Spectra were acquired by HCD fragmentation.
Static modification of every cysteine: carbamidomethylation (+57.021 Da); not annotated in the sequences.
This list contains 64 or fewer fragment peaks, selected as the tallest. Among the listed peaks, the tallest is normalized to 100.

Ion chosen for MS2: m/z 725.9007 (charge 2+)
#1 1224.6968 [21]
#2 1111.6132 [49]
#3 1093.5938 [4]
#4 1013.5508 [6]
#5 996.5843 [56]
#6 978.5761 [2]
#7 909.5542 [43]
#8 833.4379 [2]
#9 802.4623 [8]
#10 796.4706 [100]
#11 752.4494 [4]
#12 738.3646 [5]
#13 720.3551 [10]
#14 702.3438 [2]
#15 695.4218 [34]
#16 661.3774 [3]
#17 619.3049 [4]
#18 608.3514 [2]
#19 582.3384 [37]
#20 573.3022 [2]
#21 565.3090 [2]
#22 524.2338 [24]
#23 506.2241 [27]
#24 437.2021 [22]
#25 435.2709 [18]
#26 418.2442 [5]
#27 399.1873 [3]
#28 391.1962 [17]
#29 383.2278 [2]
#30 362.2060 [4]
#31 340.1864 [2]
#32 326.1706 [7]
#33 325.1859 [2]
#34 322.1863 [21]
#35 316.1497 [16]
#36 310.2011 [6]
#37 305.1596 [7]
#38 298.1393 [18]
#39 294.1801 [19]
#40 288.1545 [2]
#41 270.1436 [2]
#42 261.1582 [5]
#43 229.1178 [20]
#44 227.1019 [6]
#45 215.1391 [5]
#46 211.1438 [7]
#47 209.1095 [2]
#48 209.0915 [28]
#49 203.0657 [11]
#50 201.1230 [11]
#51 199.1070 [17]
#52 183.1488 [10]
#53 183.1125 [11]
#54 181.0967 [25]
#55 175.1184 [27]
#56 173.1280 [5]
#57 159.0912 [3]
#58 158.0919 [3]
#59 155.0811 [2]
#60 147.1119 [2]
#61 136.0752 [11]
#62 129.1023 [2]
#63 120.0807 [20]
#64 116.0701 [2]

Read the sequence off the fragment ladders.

The precursor, m/z 725.9007 with charge state 2+, has neutral mass 1449.787 Da.

y ions read from the C-terminal end; the starting point is water plus a proton (19.018):
y1 175.1184: +156.1006 = R
y2 322.1863: +147.0679 = F
y3 435.2709: +113.0846 = L/I
y4 582.3384: +147.0675 = F
y5 695.4218: +113.0834 = L/I
y6 796.4706: +101.0488 = T
y7 909.5542: +113.0836 = L/I
y8 996.5843: +87.0301 = S
y9 1111.6132: +115.0289 = D
y10 1224.6968: +113.0836 = L/I
What is left from the last y ion to MH+: 226.10 = possibly E + P

Reading the b ions from the N-terminus, with a proton (1.007) as the start:
b2 227.1019: +226.0946 = possibly E + P
b3 340.1864: +113.0845 = L/I

That gives [gap 226.0946]LDSLTLFLFR; these steps do not settle the rest. L stands for leucine or isoleucine, which have the same mass.

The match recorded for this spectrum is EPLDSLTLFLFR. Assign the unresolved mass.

EP weighs 226.095, for the gap of 226.0946.
The peptide's calculated mass is 1449.787 Da.

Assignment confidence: 99%
Annotated peaks: y1 = 175.1184 | y2 = 322.1863 | y3 = 435.2709 | y4 = 582.3384 | y5 = 695.4218 | y6 = 796.4706 | y7 = 909.5542 | y8 = 996.5843 | y9 = 1111.6132 | y10 = 1224.6968 | y11 2+ = 661.3774 | b2 = 227.1019 | b3 = 340.1864 | y1-NH3 = 158.0919 | y2-NH3 = 305.1596 | y3-NH3 = 418.2442 | y4-NH3 = 565.3090 | y8-H2O = 978.5761 | y9-H2O = 1093.5938 | b2-H2O = 209.0915 | b4-H2O = 437.2021 | b5-H2O = 524.2338 | b7-H2O = 738.3646 | a2 = 199.1070 | SL-CO internal = 173.1280 | SL-H2O internal = 183.1125 | PL-CO internal = 183.1488 | SL internal = 201.1230 | DS internal = 203.0657 | PL internal = 211.1438 | LT internal = 215.1391 | LD internal = 229.1178 | LF internal = 261.1582 | LDS-H2O internal = 298.1393 | LDS internal = 316.1497 | PLD internal = 326.1706 | TLF internal = 362.2060 | imm. F = 120.0807